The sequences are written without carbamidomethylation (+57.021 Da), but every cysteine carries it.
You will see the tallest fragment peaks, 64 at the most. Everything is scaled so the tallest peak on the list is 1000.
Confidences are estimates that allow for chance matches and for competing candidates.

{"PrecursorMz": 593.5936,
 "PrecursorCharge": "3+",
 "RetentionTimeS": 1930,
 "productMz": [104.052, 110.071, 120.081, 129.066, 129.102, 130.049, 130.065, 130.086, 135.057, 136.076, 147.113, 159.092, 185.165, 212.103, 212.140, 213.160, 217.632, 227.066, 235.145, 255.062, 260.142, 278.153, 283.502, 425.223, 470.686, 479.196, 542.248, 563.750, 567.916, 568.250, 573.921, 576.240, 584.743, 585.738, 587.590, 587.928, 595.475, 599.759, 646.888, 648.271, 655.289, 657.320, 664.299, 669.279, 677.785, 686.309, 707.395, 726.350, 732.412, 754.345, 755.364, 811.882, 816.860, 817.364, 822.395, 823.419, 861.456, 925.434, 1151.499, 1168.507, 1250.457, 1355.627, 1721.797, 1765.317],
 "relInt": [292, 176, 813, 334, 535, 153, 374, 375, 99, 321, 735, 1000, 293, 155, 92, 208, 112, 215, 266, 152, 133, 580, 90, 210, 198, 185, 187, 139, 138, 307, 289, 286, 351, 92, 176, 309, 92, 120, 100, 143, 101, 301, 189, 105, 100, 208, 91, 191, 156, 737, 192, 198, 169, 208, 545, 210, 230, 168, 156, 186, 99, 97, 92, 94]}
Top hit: [+42.0106]-NDGHYRGDPNWFMK
Confidence: firm, 99%
Theoretical neutral mass: 1777.7631 Da; Precursor mass error: -2.3 ppm; Matched intensity: 56%; Backbone bonds with an ion: 7 of 13; From protein: Transgelin (TAGLN, Q01995); Position in protein: 141-154; Organism: Homo sapiens; Observed mass: 1777.759 Da; Order not fixed by the main ion series: N1-D2, G3-H4, Y5-D8, P9-N10
Identified fragments: Imm-W = 159.092 | Imm-F = 120.081 | y12++ = 754.345 | y1+ = 147.113 | y2+ = 278.153 | y6+ = 822.395 | y1-H2O+ = 129.102 | y1-NH3+ = 130.086 | b10++ = 584.743 | a1+ = 129.066 | Imm-Y = 136.076 | precursor-NH3+++ = 587.928 | y10++ = 657.320 | Imm-M = 104.052 | y3+ = 425.223 | b8-NH3++ = 470.686 | b8++ = 479.196 | precursor-H2O+++ = 587.590 | Imm-H = 110.071 | int PN = 212.103 | b2-NH3+ = 255.062 | y2-H2O+ = 260.142 | b11-NH3++ = 669.279 | b11++ = 677.785

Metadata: Material from Homo sapiens was analysed. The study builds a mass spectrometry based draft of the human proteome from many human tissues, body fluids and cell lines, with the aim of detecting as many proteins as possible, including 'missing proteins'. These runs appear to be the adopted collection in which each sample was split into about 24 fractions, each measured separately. Digested with trypsin. How were the ions fragmented? By HCD.